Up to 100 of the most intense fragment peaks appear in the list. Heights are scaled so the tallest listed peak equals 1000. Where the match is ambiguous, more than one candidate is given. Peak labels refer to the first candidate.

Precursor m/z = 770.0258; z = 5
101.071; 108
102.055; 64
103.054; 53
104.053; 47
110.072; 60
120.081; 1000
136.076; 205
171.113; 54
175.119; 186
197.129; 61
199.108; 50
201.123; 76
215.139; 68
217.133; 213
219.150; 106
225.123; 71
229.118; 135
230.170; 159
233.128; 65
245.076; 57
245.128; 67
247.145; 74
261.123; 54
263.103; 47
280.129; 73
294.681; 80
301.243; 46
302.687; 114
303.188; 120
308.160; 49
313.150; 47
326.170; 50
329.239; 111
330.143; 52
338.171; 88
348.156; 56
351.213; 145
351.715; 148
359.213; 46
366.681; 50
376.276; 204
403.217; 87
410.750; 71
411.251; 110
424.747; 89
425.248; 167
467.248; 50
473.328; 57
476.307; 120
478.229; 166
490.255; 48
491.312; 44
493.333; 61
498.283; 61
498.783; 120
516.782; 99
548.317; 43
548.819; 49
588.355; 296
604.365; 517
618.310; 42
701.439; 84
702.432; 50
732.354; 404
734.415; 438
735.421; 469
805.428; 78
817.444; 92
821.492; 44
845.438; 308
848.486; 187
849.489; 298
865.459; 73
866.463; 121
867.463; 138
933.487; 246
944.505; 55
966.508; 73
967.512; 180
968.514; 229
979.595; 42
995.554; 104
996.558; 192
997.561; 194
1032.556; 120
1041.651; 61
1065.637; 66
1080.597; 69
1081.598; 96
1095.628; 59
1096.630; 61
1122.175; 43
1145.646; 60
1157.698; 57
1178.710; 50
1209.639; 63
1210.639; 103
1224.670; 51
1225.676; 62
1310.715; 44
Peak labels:
mz,ion
376.276,y1
588.355,y3
294.681,y3^2
701.439,y4
1041.651,y8
1178.710,y9
979.595,y16^2
1065.637,y18^2
1122.175,y19^2
1157.698,y20^2
359.213,b1
490.255,b2
618.310,b3
732.354,b5
845.438,b6
944.505,b7
817.444,a6
326.170,int(LPD)
101.071,immonium Q
102.055,immonium E
104.053,immonium M
110.072,immonium H
120.081,immonium F
230.170,tag ion
Matches:
1) (+229.16)-EMQGGLVGSDETVALTAFVVIALHHGLAVLPDK(+229.16) 0.90
Mods: a TMT 6/10/11-plex tag on the N-terminus and a TMT 6/10/11-plex tag on K33 | Chemical formula: C168[13C]8H287N41[15N]2O50S | Error: -6.2 ppm | Explained intensity: 29% | Backbone bonds with an ion: 15 of 32 | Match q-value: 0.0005 | Observed mass: 3845.093 Da | Order not shown by the fragments: G8-V13, T16-A17, F18-H24, G26-V29, P31-D32

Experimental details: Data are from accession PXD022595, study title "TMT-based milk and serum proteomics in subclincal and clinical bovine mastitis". The sample material stems from Bos taurus. Sample details: material: serum. Enzymatic digestion was performed using trypsin. The spectra were recorded on Q Exactive.